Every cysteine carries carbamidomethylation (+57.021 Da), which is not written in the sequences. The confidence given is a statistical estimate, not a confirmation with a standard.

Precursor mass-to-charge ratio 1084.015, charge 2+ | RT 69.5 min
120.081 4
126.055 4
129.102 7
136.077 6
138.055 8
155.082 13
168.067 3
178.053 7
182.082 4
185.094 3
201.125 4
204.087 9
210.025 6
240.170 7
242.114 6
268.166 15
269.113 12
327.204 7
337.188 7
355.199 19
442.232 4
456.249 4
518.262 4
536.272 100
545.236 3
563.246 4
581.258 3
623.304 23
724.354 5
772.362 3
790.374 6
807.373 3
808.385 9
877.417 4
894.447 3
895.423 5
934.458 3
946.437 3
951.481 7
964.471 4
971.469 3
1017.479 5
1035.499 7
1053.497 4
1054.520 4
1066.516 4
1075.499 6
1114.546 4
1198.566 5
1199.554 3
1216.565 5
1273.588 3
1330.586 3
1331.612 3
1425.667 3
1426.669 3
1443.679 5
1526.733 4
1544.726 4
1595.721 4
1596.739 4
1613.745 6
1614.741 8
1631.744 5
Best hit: TTSGYAGGLSSAYGGLTSPGLSY (prob. 99%)
Chemical formula: C95H143N23O35
Monoisotopic mass: 2166.0117 Da
Backbone bonds with an ion: 11 of 22
From protein: Keratin, type II cytoskeletal 8 (KRT8, P05787)
Species: Homo sapiens
Neutral mass: 2166.015 Da
Residues whose order the peaks leave open: T1-A6, G7-L9, S11-A12, P19-L21
Peak assignments: 136.077 [Imm-Y], 155.082 [int. PG], 182.082 [y1], 185.094 [b2-H2O], 201.125 [int. LS], 242.114 [int. SPG], 268.166 [int. PGL], 269.113 [y2], 355.199 [int. SPGL], 518.262 [y5-H2O], 536.272 [y5], 563.246 [b6-H2O], 581.258 [b6], 623.304 [y6], 724.354 [y7], 790.374 [b9-H2O], 808.385 [b9], 877.417 [b10-H2O], 895.423 [b10], 951.481 [y10], 1053.497 [b12], 1075.499 [parent-NH3²⁺], 1114.546 [y11], 1330.586 [b15], 1425.667 [b16-H2O], 1426.669 [b16-H2O M+1], 1443.679 [b16], 1544.726 [b17], 1613.745 [b18-H2O], 1614.741 [b18-H2O M+1], 1631.744 [b18]

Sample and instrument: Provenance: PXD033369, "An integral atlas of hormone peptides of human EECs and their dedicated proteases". Species of origin: Homo sapiens. Experimental condition: genotype: CPE knockout. Cleaved with trypsin. What were the spectra measured on? Orbitrap Exploris 480.